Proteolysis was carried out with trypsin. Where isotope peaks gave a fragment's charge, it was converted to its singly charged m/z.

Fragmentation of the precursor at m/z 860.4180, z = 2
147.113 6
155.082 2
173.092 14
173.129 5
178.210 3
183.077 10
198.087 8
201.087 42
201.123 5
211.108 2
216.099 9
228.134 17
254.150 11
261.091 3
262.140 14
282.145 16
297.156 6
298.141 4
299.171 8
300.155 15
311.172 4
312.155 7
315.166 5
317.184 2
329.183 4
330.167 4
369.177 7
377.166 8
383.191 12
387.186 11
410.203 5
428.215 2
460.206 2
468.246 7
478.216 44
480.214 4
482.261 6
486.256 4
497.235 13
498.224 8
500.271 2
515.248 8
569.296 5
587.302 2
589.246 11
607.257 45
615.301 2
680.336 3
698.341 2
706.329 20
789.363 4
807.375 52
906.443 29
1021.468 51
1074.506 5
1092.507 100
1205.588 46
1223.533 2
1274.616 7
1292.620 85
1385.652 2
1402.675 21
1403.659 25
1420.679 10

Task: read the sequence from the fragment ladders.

The precursor at m/z 860.4180 with charge 2+ has a neutral mass of 1718.821 Da.

y series, read from the C-terminus, starting from water plus a proton (19.018):
y1 147.113: +128.095 = K
y2 262.140: +115.027 = D
y3 377.166: +115.026 = D
y4 478.216: +101.050 = T
y5 607.257: +129.041 = E
y6 706.329: +99.072 = V
y7 807.375: +101.046 = T
y8 906.443: +99.068 = V
y9 1021.468: +115.025 = D
y10 1092.507: +71.039 = A
y11 1205.588: +113.081 = L/I
y12 1292.620: +87.032 = S
y13 1420.679: +128.059 = Q
Gap between the last y ion and the whole peptide (MH+): 299.15 = a mass that would fit L/I + W

b fragments, read from the N-terminus, starting with one proton (1.007):
b2 201.087: +200.080 = a mass that would fit A + E
b3 300.155: +99.068 = V
b4 428.215: +128.060 = Q
b5 515.248: +87.033 = S

Together the steps give [gap 200.080]VQSLADVTVETDDK, with each open stretch written as its mass. Mass does not tell L from I, so L stands for either.

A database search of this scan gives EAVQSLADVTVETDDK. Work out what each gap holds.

200.080 = EA (calculated 200.080)
Whole peptide: calculated 1718.821 Da, measured 1718.821.

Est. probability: 99%
Peak identities:
147.113 y1
173.092 a2
173.129 internal-SL-CO
183.077 b2-H2O
198.087 internal-QS-H2O
201.087 b2
201.123 internal-SL
216.099 internal-QS
228.134 internal-VQ
262.140 y2
282.145 b3-H2O
297.156 internal-VQS-H2O
299.171 internal-AVQ
300.155 b3
311.172 internal-QSL-H2O
312.155 internal-TVE-H2O
315.166 internal-VQS
329.183 internal-QSL
330.167 internal-TVE
377.166 y3
387.186 internal-SLAD
410.203 b4-H2O
428.215 b4
460.206 y4-H2O
478.216 y4
497.235 b5-H2O
498.224 b5-NH3
515.248 b5
589.246 y5-H2O
607.257 y5
706.329 y6
789.363 y7-H2O
807.375 y7
906.443 y8
1021.468 y9
1074.506 y10-H2O
1092.507 y10
1205.588 y11
1274.616 y12-H2O
1292.620 y12
1402.675 y13-H2O
1403.659 y13-NH3
1420.679 y13